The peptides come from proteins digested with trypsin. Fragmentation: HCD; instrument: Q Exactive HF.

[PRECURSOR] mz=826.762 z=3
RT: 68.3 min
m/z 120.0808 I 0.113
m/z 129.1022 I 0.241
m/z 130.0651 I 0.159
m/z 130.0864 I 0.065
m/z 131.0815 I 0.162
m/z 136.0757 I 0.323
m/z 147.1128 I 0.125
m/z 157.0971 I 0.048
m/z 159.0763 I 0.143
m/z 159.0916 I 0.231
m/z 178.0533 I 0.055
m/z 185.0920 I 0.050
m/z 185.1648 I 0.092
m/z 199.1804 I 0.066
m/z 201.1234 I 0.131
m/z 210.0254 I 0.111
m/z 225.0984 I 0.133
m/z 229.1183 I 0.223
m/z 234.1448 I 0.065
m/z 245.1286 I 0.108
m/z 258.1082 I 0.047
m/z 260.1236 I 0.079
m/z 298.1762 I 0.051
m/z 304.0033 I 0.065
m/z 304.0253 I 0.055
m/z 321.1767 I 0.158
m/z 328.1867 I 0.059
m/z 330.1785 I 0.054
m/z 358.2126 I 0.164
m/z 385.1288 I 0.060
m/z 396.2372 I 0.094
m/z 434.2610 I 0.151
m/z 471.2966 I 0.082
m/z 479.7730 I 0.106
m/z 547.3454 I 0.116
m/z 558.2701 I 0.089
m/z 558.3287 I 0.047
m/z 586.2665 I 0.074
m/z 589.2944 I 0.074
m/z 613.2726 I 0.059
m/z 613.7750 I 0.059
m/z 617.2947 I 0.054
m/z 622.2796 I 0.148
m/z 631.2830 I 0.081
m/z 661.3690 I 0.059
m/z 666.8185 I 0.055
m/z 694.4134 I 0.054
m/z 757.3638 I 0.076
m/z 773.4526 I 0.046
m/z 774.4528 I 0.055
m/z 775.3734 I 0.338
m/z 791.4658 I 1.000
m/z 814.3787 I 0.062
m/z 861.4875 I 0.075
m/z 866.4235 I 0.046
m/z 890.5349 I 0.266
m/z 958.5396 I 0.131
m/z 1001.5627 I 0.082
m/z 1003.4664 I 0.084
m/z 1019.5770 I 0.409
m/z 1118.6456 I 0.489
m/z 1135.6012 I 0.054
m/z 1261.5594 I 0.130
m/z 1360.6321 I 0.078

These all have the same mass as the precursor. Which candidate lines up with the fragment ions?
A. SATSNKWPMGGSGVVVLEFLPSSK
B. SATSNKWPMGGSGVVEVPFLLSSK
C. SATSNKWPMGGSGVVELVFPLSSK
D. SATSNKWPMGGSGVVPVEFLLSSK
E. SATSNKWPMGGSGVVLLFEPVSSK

B, sequence SATSNKWPMGGSGVVEVPFLLSSK.

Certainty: firm, 99%
Fragment matches:
y7+	791.47
y10+	1118.65
y9+	1019.58
b7+	775.37
y8+	890.53
y1-H2O+	129.10
W immonium	159.09
internal VE	229.12
internal PFL	358.21
a2+	131.08
y3+	321.18
y4+	434.26
b13-H2O++	622.28
b2+	159.08
internal LS	201.12
b13+	1261.56
y1+	147.11
y5+	547.35
F immonium	120.08
internal PF	245.13
y7++	396.24
b9+	1003.47
internal PFLL	471.30
y9-H2O+	1001.56
b13++	631.28
b3+	260.12
b14+	1360.63
b7-H2O+	757.36
b6+	589.29
y1-NH3+	130.09
y2+	234.14
internal VVE	328.19
internal SNK	330.18
y6+	694.41
internal GV	157.10
internal PFLLS	558.33
y7-H2O+	773.45